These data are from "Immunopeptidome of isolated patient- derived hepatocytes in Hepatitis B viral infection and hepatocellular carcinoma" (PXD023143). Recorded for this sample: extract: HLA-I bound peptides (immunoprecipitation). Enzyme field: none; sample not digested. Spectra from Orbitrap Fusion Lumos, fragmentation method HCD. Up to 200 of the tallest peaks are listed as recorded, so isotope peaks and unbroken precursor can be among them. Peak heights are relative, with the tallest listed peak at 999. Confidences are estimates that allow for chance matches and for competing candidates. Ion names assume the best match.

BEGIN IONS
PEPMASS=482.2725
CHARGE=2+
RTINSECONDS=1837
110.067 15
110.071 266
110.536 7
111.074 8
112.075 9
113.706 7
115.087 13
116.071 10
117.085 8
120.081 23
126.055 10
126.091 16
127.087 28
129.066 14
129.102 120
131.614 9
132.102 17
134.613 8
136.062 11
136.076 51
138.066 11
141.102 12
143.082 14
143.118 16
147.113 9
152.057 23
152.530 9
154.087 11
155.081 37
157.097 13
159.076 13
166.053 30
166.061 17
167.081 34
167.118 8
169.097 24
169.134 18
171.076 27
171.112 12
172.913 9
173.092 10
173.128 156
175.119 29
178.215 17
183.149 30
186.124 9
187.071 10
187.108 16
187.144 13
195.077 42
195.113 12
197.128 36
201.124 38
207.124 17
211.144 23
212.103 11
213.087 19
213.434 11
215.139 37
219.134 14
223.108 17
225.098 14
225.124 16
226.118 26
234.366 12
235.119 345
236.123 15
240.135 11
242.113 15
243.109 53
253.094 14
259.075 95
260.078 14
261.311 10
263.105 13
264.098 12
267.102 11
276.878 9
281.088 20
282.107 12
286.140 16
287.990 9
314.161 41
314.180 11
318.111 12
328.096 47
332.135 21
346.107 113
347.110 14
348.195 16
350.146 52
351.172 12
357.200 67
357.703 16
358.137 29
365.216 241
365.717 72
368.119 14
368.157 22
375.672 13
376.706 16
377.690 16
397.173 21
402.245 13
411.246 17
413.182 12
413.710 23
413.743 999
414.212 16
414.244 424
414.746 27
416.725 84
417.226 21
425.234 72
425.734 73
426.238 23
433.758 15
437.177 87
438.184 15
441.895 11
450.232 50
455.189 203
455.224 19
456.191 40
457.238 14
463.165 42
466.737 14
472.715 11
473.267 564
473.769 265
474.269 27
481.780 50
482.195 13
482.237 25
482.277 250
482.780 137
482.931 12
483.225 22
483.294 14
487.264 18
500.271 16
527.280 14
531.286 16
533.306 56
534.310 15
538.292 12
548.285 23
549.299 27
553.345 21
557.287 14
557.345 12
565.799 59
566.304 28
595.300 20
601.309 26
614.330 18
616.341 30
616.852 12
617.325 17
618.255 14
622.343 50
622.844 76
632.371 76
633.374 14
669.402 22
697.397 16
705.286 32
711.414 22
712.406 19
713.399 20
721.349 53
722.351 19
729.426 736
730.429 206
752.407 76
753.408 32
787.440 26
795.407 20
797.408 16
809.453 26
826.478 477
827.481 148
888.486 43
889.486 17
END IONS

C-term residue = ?
It is leucine or isoleucine (L/I).

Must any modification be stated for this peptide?
No, nothing to report.

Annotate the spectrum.
110.07: immonium H
111.07: immonium H isotope
129.10: int(VG-28)
132.10: y(1)
157.10: int(VG)
167.12: int(PP-28)
169.13: int(PV-28)
195.11: int(PP)
197.13: int(PV)
201.12: y(2)-18
207.12: a(2)
219.13: y(2)
235.12: b(2)
236.12: b(2) isotope
314.16: b(3)-18
365.22: y(7)(2+)
365.72: y(7)(2+) isotope
413.74: y(8)(2+)
414.24: int(VGRT)
416.73: b(8)(2+)
417.23: b(8)(2+) isotope
473.27: p-18(2+)
473.77: p-18(2+) isotope
474.27: p-18(2+) 2nd isotope
533.31: y(5)
534.31: y(5) isotope
632.37: y(6)
633.37: y(6) isotope
711.41: y(7)-18
729.43: y(7)
730.43: y(7) isotope
809.45: y(8)-17
826.48: y(8)
827.48: y(8) isotope

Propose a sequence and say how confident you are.
HPPVGRTSL (99%)
Likely also present: TVINQTQKENLR (3+), giving y(1) 175.12, y(3) 402.25, y(4) 531.29, y(6) 787.44, y(7) 888.49